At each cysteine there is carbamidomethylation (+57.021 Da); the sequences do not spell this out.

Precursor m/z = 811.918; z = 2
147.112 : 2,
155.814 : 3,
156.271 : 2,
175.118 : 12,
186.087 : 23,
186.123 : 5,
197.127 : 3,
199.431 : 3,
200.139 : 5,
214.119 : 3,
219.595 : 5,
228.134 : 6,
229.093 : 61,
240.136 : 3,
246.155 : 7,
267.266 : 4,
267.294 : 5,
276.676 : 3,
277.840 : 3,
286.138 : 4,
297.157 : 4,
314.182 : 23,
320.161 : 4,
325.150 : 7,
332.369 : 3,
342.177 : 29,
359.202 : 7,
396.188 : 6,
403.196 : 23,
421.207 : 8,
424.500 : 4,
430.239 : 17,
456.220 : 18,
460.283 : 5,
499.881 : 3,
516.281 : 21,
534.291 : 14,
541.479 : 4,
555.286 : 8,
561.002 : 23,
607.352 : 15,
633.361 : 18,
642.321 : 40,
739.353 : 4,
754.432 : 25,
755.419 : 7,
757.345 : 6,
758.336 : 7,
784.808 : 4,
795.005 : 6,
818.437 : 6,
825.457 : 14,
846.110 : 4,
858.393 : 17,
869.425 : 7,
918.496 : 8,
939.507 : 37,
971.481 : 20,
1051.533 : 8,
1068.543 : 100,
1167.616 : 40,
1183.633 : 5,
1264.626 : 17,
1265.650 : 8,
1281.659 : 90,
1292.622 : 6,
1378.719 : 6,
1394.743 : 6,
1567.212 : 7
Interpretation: [+43.0058]-ANINVENAFFTLAR, 99%
Modifications: carbamylation on the N-terminus | Chemical formula: C72H111N21O22 | Monoisotopic mass: 1621.8213 Da | Explained intensity: 62% | Backbone bonds with an ion: 11 of 13 | Organism: Homo sapiens | Observed mass: 1621.821 Da | Stretches of unproven order: A1-N2, T11-L12
Labelled peaks: y1 at 175.118, int(NA) at 186.087, int(NV-CO) at 186.123, int(NI-CO) at 200.139, int(NV) at 214.119, int(NI) at 228.134, b2 at 229.093, y2 at 246.155, a3 at 314.182, b3-NH3 at 325.150, b3 at 342.177, int(FFT) at 396.188, b4 at 456.220, y4 at 460.283, b5 at 555.286, y5 at 607.352, y6 at 754.432, y7 at 825.457, b8 at 869.425, y8 at 939.507, y9-NH3 at 1051.533, y9 at 1068.543, y10 at 1167.616, y11-NH3 at 1264.626, y11 at 1281.659, y12 at 1394.743

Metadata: organism=Homo sapiens. Experimental condition: strain: NB4; material: cells; medium: RPMI-1640; method: label-free nanoLC-MS/MS, Q Exactive, Top10 HCD. Protease used: trypsin. Precursor fragmentation: HCD.